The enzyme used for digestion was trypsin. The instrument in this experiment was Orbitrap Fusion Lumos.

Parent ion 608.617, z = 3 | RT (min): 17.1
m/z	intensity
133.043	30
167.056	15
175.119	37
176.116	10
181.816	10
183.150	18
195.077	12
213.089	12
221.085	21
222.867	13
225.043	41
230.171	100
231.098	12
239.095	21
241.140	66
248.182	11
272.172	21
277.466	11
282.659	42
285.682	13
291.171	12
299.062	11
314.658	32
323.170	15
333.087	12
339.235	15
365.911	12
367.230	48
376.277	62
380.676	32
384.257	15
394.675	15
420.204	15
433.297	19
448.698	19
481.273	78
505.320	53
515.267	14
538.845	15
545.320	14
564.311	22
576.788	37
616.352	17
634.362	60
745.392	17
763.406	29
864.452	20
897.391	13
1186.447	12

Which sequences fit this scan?
[TMT6plex]-HNM[Oxidation]C[Carbamidomethyl]GDTEEEK[TMT6plex] (99%)

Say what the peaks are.
230.17 (cleaved tag) | 481.27 (b(2)) | 241.14 (b(2)^2) | 376.28 (y(1)) | 634.36 (y(3)) | 505.32 (y(2)) | 367.23 (b(1)) | 314.66 (b(3)^2) | 133.04 (imm. C(cam)) | 763.41 (y(4)) | 564.31 (b(3)-CH4SO) | 864.45 (y(5)) | 616.35 (y(3)-H2O) | 745.39 (y(4)-H2O) | 394.68 (b(4)^2) | 339.24 (a(1)) | 333.09 (C[Carbamidomethyl]GD internal) | 213.09 (TE-H2O internal) | 231.10 (TE internal)

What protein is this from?
Glutathione S-transferase Mu 5 (Gstm5, P48774), residues 87 to 97.

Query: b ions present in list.
b1, b2, b3 and b4.

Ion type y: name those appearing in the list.
y1, y2, y3, y4 and y5.

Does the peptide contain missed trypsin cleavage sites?
No.